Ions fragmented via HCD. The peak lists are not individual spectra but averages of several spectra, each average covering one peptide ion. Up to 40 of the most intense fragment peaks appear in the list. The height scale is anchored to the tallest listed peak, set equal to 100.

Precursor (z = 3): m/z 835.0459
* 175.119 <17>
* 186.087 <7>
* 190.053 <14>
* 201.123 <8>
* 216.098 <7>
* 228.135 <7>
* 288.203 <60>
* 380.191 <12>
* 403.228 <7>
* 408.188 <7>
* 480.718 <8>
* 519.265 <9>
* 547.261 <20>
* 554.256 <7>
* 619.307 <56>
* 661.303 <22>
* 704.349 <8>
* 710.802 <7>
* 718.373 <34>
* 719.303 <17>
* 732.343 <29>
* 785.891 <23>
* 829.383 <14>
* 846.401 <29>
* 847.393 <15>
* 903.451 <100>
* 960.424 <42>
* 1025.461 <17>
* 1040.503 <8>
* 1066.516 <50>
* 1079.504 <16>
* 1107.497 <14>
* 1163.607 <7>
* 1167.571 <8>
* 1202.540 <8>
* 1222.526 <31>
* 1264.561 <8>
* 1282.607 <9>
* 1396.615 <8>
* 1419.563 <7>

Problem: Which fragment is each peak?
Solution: [(175.119, "y1"), (186.087, "internal-AN"), (216.098, "internal-NT"), (228.135, "internal-QV"), (288.203, "y2"), (403.228, "y3"), (480.718, "b9(2+)"), (519.265, "a5"), (547.261, "b5"), (554.256, "b10(2+)"), (619.307, "y5"), (661.303, "b6"), (704.349, "a7"), (710.802, "b13-NH3(2+)"), (718.373, "y6"), (719.303, "b13(2+)"), (732.343, "b7"), (846.401, "b8"), (847.393, "b8 13C"), (903.451, "y8"), (960.424, "b9"), (1066.516, "y9"), (1079.504, "a10"), (1107.497, "b10"), (1167.571, "y10"), (1222.526, "b11"), (1264.561, "y11-NH3"), (1396.615, "y12")]

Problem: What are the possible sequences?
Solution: RGDFANANNFDNTYGQVSEDLR (prob. 99%)

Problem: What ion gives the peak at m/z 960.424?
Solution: That peak, m/z 960.424, is b9: the first 9 residues (RGDFANANN), charge 1+.

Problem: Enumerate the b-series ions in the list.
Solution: b5, b6, b7, b8, b9, b10, b11 and b13.